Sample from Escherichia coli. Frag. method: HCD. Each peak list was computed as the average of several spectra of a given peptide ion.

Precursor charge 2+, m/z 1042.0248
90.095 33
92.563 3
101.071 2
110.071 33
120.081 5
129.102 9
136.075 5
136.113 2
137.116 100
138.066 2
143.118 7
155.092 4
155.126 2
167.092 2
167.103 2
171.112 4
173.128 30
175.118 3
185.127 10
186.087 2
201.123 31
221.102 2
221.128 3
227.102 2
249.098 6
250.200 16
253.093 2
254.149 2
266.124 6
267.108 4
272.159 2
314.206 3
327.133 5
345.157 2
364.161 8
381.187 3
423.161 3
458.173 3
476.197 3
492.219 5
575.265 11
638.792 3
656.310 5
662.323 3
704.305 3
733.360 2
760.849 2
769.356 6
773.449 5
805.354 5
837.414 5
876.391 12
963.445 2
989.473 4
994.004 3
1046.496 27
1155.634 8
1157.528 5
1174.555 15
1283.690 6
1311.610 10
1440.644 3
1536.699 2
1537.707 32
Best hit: SLLKPEHQGLATEVM[+57.0215]C[+57.0215]R[+57.0215]
Confidence: 30%
Lower-ranked matches: SLLK[+57.0215]PEHQGLATEVMC[+57.0215]R[+57.0215] [15%]; SLLKPEH[+57.0215]QGLATEVMC[+57.0215]R[+57.0215] [10%]
Localization is not certain.
Fragment ions (top candidate): 101.07: immonium Q, 110.07: immonium H, 173.13: a(2), 201.12: b(2), 314.21: b(3), 364.16: internal-PEH, 492.22: internal-PEHQ, 662.32: internal-PEHQGL, 837.41: b(15)-H2O^2, 876.39: y(14)-H2O^2, 989.47: y(16)-H2O^2